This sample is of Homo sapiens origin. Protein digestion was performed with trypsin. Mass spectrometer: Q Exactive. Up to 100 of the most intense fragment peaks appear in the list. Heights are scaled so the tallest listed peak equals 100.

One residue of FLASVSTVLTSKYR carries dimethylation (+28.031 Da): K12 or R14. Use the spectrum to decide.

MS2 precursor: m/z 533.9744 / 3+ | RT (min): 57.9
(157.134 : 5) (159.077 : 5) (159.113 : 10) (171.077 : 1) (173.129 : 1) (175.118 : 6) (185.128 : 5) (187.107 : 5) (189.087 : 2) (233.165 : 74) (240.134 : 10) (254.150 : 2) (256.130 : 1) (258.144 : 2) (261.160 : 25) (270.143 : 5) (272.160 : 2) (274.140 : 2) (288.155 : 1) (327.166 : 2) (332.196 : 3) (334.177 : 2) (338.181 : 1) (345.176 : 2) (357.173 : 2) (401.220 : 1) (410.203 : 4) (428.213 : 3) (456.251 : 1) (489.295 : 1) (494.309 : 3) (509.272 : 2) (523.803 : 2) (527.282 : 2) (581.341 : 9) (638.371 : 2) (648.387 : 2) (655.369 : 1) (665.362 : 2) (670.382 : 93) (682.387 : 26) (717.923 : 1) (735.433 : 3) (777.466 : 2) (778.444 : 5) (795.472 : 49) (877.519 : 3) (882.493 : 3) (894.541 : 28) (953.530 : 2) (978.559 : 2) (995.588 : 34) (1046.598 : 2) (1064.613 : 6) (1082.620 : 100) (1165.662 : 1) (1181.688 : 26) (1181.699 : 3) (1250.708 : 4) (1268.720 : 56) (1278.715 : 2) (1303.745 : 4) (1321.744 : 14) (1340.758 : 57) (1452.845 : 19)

It is K12, and not R14, that fits y1 at 175.118 and y2 at 338.181. K12 carries the modification: FLASVSTVLTSK(me2)YR.

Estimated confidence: 90%
Fragment assignments:
internal LA-CO: 157.134
internal AS: 159.077
internal SV-CO: 159.113
internal ST-H2O: 171.077
y1: 175.118
internal LA: 185.128
internal SV: 187.107
internal ST: 189.087
a2: 233.165
internal ASV-H2O: 240.134
internal LAS-H2O: 254.150
internal SVS-H2O: 256.130
internal ASV: 258.144
b2: 261.160
internal VST-H2O: 270.143
internal LAS: 272.160
internal SVS: 274.140
internal VST: 288.155
b3: 332.196
y2: 338.181
internal ASVS: 345.176
b4-H2O: 401.220
y8-H2O++: 489.295
y3: 494.309
y4: 581.341
y5-NH3: 665.362
y12++: 670.382
y5: 682.387
y13-H2O++: 717.923
y6-H2O: 777.466
y6-NH3: 778.444
y6: 795.472
y7-NH3: 877.519
y7: 894.541
y8-NH3: 978.559
y8: 995.588
y9-H2O: 1064.613
y9: 1082.620
y10: 1181.688
y11-H2O: 1250.708
y11: 1268.720
y12-H2O: 1321.744
y13: 1452.845